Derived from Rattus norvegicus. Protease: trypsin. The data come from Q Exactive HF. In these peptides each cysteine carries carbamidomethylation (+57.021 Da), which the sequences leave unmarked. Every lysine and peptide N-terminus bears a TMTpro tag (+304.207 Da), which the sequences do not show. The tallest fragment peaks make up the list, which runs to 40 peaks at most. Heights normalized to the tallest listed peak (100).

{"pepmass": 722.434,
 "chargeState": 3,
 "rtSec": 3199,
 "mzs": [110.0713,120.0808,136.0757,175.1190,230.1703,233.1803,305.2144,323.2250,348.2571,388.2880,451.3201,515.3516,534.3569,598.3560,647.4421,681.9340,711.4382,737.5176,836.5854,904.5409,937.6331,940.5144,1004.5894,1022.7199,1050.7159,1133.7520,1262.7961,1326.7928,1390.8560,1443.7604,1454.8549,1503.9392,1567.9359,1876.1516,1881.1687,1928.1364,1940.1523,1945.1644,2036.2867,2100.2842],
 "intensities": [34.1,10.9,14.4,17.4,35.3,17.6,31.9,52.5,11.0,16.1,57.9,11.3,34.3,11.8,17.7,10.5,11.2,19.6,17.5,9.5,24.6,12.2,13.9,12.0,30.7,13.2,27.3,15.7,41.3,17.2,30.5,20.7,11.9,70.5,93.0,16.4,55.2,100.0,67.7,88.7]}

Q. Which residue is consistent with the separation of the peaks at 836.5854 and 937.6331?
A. The spacing comes out at 101.0477. That corresponds to threonine (T), residue mass 101.0477.

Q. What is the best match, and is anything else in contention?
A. KVTLM(+15.99)EQLM(+15.99)K (99%)

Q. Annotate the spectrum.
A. tag ion 305.2144, y1 451.3201, y2-CH4SO 534.3569, y2 598.3560, y3-CH4SO 647.4421, y3 711.4382, b1 737.5176, b2 836.5854, y5-CH4SO 904.5409, b3 937.6331, a4 1022.7199, b4 1050.7159, b5-CH4SO 1133.7520, b6-CH4SO 1262.7961, b6 1326.7928, b7-CH4SO 1390.8560, b7 1454.8549, b8-CH4SO 1503.9392, b8 1567.9359

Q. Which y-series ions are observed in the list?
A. y1, y2 and y3.

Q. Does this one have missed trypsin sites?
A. No cut occurred after K1, so the count is 1.